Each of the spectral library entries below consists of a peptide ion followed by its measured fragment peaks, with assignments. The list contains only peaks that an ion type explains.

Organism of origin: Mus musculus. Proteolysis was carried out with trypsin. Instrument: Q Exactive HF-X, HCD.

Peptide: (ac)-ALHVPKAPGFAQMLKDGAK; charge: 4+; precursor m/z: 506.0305
147.113;195 y1
275.171;297 y3
364.198;999 b3
371.225;313 b7-H2O^2
380.230;159 b7^2
390.198;167 y4
421.553;551 y12^3
445.261;283 b4-H2O
463.266;764 b4
481.260;180 y9^2
518.293;191 y5
560.315;166 b5
583.302;305 y11^2
631.373;153 y6
631.830;822 y12^2
667.348;179 y13^2
762.409;221 y7
961.498;151 y9
How sure: 0.99